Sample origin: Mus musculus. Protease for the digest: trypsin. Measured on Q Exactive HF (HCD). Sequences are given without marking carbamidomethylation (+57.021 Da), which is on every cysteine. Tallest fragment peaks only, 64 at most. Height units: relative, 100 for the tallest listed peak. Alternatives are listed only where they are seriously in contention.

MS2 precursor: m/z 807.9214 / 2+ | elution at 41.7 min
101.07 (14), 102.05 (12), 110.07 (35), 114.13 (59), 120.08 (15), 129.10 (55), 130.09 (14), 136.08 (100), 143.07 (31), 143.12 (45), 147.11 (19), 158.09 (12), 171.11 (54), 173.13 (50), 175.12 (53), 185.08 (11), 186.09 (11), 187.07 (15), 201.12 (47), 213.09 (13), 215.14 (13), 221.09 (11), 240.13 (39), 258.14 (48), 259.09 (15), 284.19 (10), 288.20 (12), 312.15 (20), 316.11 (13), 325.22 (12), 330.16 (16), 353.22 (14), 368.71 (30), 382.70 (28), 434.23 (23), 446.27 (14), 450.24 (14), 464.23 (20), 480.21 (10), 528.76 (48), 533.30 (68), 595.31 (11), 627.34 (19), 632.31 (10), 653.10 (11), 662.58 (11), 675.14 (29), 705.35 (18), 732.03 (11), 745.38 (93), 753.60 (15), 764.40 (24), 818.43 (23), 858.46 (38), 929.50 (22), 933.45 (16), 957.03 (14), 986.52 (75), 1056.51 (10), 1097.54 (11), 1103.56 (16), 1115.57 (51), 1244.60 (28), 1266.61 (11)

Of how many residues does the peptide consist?
Its length is 16 residues.

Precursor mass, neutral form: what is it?
Computed: 1613.828 Da. Method: (m/z − 1.00728) × 2.

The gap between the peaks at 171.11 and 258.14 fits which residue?
Delta = 87.03; match: serine (S) (residue mass 87.03).

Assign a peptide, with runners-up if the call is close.
GISLEEGALPDVSATR - secure, 99%

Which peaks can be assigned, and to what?
imm E 102.05, a2 143.12, y1-NH3 158.09, b2 171.11, y1 175.12, b3-H2O 240.13, b3 258.14, PDV internal 312.15, EEG internal 316.11, SLE internal 330.16, b4-H2O 353.22, y4 434.23, y5 533.30, y7 745.38, y8 858.46, y9 929.50, y10 986.52, y11-H2O 1097.54, y11 1115.57, y12 1244.60

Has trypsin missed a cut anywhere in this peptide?
Missed cleavages: none.

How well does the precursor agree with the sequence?
Theoretical m/z = 807.9203, thus error = +1.4 ppm.

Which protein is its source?
Xin actin-binding repeat-containing protein 1 (Xirp1, O70373), residues 293 to 308.